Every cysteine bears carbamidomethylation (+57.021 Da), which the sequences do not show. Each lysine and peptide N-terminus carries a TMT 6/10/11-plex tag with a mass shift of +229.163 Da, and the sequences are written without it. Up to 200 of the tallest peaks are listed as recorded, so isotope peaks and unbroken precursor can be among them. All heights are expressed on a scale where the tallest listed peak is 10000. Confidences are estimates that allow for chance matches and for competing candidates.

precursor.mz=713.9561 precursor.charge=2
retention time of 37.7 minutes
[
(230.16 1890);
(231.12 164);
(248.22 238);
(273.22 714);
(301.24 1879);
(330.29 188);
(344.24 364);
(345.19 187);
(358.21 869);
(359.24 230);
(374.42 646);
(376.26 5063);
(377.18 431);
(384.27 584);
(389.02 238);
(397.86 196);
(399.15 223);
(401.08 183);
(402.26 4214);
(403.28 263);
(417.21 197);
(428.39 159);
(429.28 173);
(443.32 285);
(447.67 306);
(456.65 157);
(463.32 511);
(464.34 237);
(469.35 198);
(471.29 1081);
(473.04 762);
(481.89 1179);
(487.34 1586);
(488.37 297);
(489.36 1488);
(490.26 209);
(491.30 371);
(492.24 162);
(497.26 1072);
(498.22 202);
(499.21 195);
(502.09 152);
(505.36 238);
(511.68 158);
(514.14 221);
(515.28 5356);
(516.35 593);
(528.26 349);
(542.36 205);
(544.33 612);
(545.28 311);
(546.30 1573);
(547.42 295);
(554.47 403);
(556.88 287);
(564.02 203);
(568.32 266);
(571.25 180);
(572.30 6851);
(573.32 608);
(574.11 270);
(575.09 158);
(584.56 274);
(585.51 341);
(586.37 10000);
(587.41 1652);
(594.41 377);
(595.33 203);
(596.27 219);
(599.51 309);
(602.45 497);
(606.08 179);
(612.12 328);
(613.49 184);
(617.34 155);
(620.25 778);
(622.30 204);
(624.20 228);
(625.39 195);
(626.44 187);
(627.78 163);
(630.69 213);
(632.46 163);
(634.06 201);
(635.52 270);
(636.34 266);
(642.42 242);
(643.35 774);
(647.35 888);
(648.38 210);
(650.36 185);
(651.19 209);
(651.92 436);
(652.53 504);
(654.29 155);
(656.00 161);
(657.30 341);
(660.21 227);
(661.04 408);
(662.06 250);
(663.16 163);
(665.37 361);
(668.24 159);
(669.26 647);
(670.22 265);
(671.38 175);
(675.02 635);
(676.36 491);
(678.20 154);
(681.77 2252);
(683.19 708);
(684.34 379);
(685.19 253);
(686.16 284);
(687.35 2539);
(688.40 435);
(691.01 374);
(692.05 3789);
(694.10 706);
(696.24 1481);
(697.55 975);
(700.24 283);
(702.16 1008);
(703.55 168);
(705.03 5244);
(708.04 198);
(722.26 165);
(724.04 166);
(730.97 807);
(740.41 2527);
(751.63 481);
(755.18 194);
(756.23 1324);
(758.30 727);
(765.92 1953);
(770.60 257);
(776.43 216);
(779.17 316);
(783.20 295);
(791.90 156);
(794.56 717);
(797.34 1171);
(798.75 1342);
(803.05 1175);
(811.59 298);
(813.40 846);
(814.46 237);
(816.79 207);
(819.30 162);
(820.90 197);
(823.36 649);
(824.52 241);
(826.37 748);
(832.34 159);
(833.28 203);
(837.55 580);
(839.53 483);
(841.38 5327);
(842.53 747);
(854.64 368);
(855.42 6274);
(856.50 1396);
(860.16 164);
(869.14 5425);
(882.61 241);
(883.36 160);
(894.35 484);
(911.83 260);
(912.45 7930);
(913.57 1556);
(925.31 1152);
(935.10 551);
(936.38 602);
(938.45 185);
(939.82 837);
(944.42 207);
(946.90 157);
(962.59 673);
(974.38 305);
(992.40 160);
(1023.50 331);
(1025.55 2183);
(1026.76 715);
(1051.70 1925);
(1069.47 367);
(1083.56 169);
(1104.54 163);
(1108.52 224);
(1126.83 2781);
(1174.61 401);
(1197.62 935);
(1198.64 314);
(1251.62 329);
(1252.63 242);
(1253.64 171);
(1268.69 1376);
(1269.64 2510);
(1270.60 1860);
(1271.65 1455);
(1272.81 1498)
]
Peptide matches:
1. ATLGPATPLK (99%)
Mods: only the fixed ones
Precursor mass error: +1.1 ppm
Share of listed intensity explained: 51%
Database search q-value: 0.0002
Species: Homo sapiens
Interpreted peaks: y3 (586.37); y7 (912.45); b4 (572.30); y6 (855.42); b3 (515.28); b7 (841.38); p-18^2 (705.03); y1 (376.26); b2 (402.26); y9 (1126.83); y4 (687.35); b6 (740.41); y8 (1025.55); b9 (1051.70); b1 (301.24); y3 iso1 (587.41); a3 (487.34); y7 iso1 (913.57); y2 (489.36); y6 iso1 (856.50); y2-18 (471.29); b3-18 (497.26); y1-18 (358.21); b7 iso1 (842.53); a1 (273.22); a4 (544.33); b4 iso1 (573.32); b3 iso1 (516.35); b2-18 (384.27); y4 iso1 (688.40); y1 iso1 (377.18); b2 iso1 (403.28); y2 iso1 (490.26); b3-18 iso1 (498.22)

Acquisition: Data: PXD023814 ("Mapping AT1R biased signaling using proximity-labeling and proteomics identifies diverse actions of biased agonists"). Species of origin: Homo sapiens. Conditions of this sample: material: cells (streptavidin-enriched proximity-labeled proteins); genotype: doxycycline-inducible AT1R-APEX overexpression; extract: biotin-streptavidin enrichment; method: TMT multiplexed labeling, Orbitrap. Protease used: trypsin. MS/MS fragmentation: CID. Expect fragment mass errors of up to 0.5 m/z.